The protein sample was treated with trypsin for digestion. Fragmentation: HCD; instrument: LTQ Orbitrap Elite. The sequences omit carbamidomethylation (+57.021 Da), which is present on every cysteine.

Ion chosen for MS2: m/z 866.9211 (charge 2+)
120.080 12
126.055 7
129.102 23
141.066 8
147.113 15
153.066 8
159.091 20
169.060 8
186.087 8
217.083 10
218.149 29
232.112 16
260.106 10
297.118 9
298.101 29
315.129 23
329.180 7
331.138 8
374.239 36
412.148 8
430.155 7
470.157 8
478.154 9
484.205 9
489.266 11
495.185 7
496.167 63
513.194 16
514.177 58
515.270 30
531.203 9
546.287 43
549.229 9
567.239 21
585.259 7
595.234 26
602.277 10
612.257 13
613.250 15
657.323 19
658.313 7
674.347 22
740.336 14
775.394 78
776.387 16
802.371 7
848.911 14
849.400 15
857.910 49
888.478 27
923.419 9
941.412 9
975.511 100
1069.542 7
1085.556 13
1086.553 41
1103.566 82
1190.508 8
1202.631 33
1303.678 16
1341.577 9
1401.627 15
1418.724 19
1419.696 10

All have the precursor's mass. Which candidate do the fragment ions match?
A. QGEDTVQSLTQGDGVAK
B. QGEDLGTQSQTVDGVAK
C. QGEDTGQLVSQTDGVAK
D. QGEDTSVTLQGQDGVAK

Choice A, QGEDTVQSLTQGDGVAK. A count of matched b and y ions gives 17 for A, 9 for B, 11 for C and 12 for D.

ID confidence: 99%
Matched peaks: {"y1-H2O+": 129.102, "y1+": 147.113, "b2-NH3+": 169.060, "b2+": 186.087, "internal DT": 217.083, "y2+": 218.149, "b3-H2O+": 297.118, "b3-NH3+": 298.101, "b3+": 315.129, "internal TVQ": 329.180, "y4+": 374.239, "b4-H2O+": 412.148, "b4+": 430.155, "y5+": 489.266, "b5-H2O+": 513.194, "b5-NH3+": 514.177, "b5+": 531.203, "y6+": 546.287, "b6-H2O+": 612.257, "b6-NH3+": 613.250, "y7-NH3+": 657.323, "y7+": 674.347, "y8+": 775.394, "parent-H2O++": 857.910, "y9+": 888.478, "b9-NH3+": 941.412, "y10+": 975.511, "y11-H2O+": 1085.556, "y11-NH3+": 1086.553, "y11+": 1103.566, "y12+": 1202.631, "y13+": 1303.678, "b13-H2O+": 1341.577, "y14+": 1418.724}